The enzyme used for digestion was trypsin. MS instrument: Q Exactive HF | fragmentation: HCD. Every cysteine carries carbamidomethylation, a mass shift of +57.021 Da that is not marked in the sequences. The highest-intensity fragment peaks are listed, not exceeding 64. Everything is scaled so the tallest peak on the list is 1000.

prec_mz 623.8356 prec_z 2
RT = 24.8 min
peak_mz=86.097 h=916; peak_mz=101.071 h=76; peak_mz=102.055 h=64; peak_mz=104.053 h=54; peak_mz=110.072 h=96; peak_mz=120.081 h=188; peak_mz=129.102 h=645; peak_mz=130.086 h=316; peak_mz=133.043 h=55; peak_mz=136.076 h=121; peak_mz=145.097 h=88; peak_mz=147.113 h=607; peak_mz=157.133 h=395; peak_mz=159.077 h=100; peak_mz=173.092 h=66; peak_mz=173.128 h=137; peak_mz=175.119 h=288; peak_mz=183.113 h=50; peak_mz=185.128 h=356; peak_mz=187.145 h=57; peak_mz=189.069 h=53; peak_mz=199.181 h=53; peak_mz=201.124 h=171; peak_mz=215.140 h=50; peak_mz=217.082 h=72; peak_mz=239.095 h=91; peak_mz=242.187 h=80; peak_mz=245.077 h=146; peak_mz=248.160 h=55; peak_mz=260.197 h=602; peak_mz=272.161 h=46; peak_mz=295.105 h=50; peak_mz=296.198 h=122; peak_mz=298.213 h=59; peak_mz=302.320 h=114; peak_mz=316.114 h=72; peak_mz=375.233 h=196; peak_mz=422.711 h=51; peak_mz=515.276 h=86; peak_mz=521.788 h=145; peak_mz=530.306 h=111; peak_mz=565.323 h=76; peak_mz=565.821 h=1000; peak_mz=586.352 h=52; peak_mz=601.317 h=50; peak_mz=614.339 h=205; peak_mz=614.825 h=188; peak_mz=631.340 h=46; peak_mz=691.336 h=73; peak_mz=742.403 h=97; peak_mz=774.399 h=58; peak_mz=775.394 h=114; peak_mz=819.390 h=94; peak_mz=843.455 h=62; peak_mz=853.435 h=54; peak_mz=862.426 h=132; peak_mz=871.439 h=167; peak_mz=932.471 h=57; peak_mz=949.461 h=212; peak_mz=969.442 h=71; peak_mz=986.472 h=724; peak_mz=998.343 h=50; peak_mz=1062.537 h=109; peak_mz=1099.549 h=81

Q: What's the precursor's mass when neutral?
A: Evaluating 2 × (m/z − 1.00728) gives 1245.657 Da.

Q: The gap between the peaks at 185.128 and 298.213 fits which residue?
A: The step is 113.085; leucine or isoleucine (L/I) has residue mass 113.084 and matches it.

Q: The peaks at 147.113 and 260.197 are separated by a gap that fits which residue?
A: Taking the difference yields 113.084, in agreement with leucine or isoleucine (L/I), residue mass 113.084.

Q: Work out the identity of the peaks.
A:
147.113: y(1)
260.197: y(2)
631.340: y(6)
775.394: y(8)
862.426: y(9)
949.461: y(10)
1062.537: y(11)
185.128: b(2)
298.213: b(3)
129.102: y(1)-H2O
130.086: y(1)-NH3
242.187: y(2)-H2O
422.711: y(9)-H2O(2+)
157.133: a(2)
614.825: parent-H2O(2+)
86.097: Imm-L/I
102.055: Imm-E

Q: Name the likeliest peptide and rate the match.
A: AILSSGSGENALK, secure
Probable second peptide in the scan: RLMNVQEDLK (2+), giving b(4) 515.276, b(6) 742.403, b(8) 986.472, b(9) 1099.549